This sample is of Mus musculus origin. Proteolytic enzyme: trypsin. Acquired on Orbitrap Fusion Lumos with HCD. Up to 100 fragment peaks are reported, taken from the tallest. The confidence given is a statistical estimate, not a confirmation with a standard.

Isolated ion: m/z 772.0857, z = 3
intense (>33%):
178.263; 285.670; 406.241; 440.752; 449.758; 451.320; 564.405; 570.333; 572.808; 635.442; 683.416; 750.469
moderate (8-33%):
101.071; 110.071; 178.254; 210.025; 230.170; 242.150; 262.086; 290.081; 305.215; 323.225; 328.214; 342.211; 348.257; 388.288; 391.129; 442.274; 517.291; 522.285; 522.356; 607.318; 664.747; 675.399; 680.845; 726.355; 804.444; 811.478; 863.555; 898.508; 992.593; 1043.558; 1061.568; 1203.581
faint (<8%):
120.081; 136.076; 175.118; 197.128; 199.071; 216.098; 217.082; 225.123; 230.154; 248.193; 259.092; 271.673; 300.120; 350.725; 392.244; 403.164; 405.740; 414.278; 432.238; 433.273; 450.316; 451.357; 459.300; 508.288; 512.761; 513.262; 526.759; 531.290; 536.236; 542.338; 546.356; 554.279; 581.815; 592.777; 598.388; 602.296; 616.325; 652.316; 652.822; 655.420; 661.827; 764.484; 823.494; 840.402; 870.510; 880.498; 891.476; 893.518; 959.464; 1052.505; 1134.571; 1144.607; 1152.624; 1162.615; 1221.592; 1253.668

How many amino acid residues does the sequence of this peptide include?
Residues: 14.

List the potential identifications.
[TMTpro]-HQIQSYTC[Carbamidomethyl]EIDALK[TMTpro] [near certain, 99%]

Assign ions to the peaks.
451.32 y(1), 564.41 y(2), 635.44 y(3), 750.47 y(4), 863.56 y(5), 992.59 y(6), 1152.62 y(7), 1253.67 y(8), 442.27 b(1), 570.33 b(2), 285.67 b(2) 2+, 683.42 b(3), 342.21 b(3) 2+, 811.48 b(4), 406.24 b(4) 2+, 898.51 b(5), 449.76 b(5) 2+, 1061.57 b(6), 531.29 b(6) 2+, 1162.62 b(7), 581.82 b(7) 2+, 661.83 b(8) 2+, 726.36 b(9) 2+, 840.40 b(11) 2+, 880.50 b(5)-H2O, 440.75 b(5)-H2O 2+, 1043.56 b(6)-H2O, 522.29 b(6)-H2O 2+, 1144.61 b(7)-H2O, 572.81 b(7)-H2O 2+, 652.82 b(8)-H2O 2+, 414.28 a(1), 542.34 a(2), 655.42 a(3), 870.51 a(5), 216.10 internal QS, 242.15 internal QI, 262.09 internal TC[Carbamidomethyl], 290.08 internal C[Carbamidomethyl]E, 391.13 internal TC[Carbamidomethyl]E, 403.16 internal C[Carbamidomethyl]EI, 101.07 imm Q, 110.07 imm H, 136.08 imm Y, 305.22 cleaved tag

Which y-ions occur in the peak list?
y1, y2, y3, y4, y5, y6, y7 and y8.

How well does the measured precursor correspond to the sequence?
The theoretical m/z is 772.0834, which gives an error of +3.0 ppm.